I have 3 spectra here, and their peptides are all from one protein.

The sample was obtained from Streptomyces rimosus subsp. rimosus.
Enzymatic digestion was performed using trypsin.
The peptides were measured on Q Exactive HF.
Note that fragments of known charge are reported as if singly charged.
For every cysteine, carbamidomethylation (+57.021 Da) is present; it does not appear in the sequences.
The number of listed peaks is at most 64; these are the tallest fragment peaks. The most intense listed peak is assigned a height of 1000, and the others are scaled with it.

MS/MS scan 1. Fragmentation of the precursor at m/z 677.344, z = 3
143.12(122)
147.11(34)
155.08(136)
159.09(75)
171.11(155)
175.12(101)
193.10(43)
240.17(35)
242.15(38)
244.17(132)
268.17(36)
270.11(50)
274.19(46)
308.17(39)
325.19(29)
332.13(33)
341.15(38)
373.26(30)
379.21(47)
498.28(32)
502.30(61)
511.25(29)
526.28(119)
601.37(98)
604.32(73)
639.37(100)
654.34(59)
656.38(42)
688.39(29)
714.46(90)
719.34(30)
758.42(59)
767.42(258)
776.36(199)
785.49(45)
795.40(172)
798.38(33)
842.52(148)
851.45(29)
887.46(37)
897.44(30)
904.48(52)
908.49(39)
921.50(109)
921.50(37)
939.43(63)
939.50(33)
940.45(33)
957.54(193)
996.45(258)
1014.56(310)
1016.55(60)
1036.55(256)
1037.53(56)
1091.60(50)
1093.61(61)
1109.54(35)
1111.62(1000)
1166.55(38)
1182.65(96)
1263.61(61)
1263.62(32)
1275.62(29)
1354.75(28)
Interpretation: IGHAFLQPGLGYGDSCLPK
Est. probability: 99%
Other possibilities: none found
Assignments:
143.12(122) a2
147.11(34) y1
155.08(136) none
159.09(75) none
171.11(155) b2
175.12(101) none
193.10(43) none
240.17(35) none
242.15(38) none
244.17(132) y2
268.17(36) internal-PGL
270.11(50) none
274.19(46) none
308.17(39) b3
325.19(29) internal-PGLG
332.13(33) none
341.15(38) none
373.26(30) none
379.21(47) b4
498.28(32) a5
502.30(61) none
511.25(29) none
526.28(119) b5
601.37(98) none
604.32(73) y5
639.37(100) none
654.34(59) none
656.38(42) none
688.39(29) none
714.46(90) none
719.34(30) y6
758.42(59) none
767.42(258) b7
776.36(199) y7
785.49(45) none
795.40(172) none
798.38(33) none
842.52(148) none
851.45(29) none
887.46(37) none
897.44(30) none
904.48(52) none
908.49(39) none
921.50(109) b9
921.50(37) none
939.43(63) y8
939.50(33) none
940.45(33) none
957.54(193) none
996.45(258) y9
1014.56(310) none
1016.55(60) none
1036.55(256) none
1037.53(56) none
1091.60(50) b11
1093.61(61) none
1109.54(35) y10
1111.62(1000) none
1166.55(38) y11
1182.65(96) none
1263.61(61) y12
1263.62(32) none
1275.62(29) none
1354.75(28) none

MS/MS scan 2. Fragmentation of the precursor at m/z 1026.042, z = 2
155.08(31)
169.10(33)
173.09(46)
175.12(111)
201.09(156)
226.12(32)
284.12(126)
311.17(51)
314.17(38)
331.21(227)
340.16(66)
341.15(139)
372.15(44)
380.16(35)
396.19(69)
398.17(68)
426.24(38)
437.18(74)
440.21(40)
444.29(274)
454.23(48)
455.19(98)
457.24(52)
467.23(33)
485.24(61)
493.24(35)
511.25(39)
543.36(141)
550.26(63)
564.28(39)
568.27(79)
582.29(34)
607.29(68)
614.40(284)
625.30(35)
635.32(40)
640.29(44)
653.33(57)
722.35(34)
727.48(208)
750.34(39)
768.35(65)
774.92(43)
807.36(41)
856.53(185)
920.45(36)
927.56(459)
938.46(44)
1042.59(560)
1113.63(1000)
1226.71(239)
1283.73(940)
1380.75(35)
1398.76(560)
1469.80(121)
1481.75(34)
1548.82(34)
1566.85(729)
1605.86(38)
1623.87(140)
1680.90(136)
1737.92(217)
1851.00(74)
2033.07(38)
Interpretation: AELGGGPADGLADAEIAVLGVR
Est. probability: 99%
Other possibilities: none found
Assignments:
155.08(31) internal-GP
169.10(33) internal-PA
173.09(46) a2
175.12(111) y1
201.09(156) b2
226.12(32) internal-GPA
284.12(126) internal-PAD
311.17(51) none
314.17(38) b3
331.21(227) y3
340.16(66) none
341.15(139) internal-GPAD
372.15(44) none
380.16(35) none
396.19(69) none
398.17(68) none
426.24(38) none
437.18(74) none
440.21(40) none
444.29(274) y4
454.23(48) internal-PADGL
455.19(98) none
457.24(52) a6
467.23(33) b6-H2O
485.24(61) b6
493.24(35) none
511.25(39) none
543.36(141) y5
550.26(63) none
564.28(39) b7-H2O
568.27(79) none
582.29(34) b7
607.29(68) none
614.40(284) y6
625.30(35) none
635.32(40) b8-H2O
640.29(44) none
653.33(57) b8
722.35(34) none
727.48(208) y7
750.34(39) b9-H2O
768.35(65) b9
774.92(43) none
807.36(41) b10-H2O
856.53(185) y8
920.45(36) b11-H2O
927.56(459) y9
938.46(44) b11
1042.59(560) y10
1113.63(1000) y11
1226.71(239) y12
1283.73(940) y13
1380.75(35) y14-H2O
1398.76(560) y14
1469.80(121) y15
1481.75(34) none
1548.82(34) none
1566.85(729) y16
1605.86(38) y17-H2O
1623.87(140) y17
1680.90(136) y18
1737.92(217) y19
1851.00(74) y20
2033.07(38) none

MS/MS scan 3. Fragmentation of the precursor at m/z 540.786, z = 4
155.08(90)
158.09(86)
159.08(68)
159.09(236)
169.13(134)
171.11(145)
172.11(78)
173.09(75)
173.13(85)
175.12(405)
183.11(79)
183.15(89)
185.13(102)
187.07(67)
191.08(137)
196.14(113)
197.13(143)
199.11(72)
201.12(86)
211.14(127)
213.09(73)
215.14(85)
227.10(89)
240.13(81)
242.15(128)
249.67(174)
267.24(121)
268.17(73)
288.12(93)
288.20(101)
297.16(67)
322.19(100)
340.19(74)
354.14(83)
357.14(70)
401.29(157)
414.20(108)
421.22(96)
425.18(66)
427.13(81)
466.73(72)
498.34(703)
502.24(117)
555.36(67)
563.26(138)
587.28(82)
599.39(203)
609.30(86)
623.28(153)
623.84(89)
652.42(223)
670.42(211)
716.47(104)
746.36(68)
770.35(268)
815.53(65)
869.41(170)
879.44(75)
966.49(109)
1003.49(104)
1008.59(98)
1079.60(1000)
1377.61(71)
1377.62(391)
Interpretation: DTHALAHWASTEGLATPLLR
Est. probability: 99%
Other possibilities: none found
Assignments:
155.08(90) none
158.09(86) y1-NH3
159.08(68) none
159.09(236) Imm-W
169.13(134) none
171.11(145) none
172.11(78) none
173.09(75) none
173.13(85) none
175.12(405) y1
183.11(79) none
183.15(89) none
185.13(102) none
187.07(67) none
191.08(137) none
196.14(113) none
197.13(143) none
199.11(72) none
201.12(86) none
211.14(127) none
213.09(73) none
215.14(85) none
227.10(89) none
240.13(81) none
242.15(128) internal-GLA
249.67(174) y4 2+
267.24(121) none
268.17(73) none
288.12(93) internal-TEG
288.20(101) y2
297.16(67) none
322.19(100) internal-HAL
340.19(74) none
354.14(83) b3
357.14(70) none
401.29(157) y3
414.20(108) none
421.22(96) none
425.18(66) b4
427.13(81) none
466.73(72) b8 2+
498.34(703) y4
502.24(117) b9 2+
555.36(67) none
563.26(138) none
587.28(82) b17 3+
599.39(203) y5
609.30(86) b6
623.28(153) none
623.84(89) none
652.42(223) y6-H2O
670.42(211) y6
716.47(104) none
746.36(68) b7
770.35(268) none
815.53(65) none
869.41(170) none
879.44(75) none
966.49(109) none
1003.49(104) b9
1008.59(98) none
1079.60(1000) none
1377.61(71) none
1377.62(391) b13

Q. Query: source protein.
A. UDP-glucose 6-dehydrogenase (ywqF1, A0ABY3Z2H8).

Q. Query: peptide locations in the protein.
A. IGHAFLQPGLGYGDSCLPK (241-259), DTHALAHWASTEGLATPLLR (260-279), AELGGGPADGLADAEIAVLGVR (298-319).

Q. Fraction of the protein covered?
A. Sequence coverage: 61/475 residues, 13%.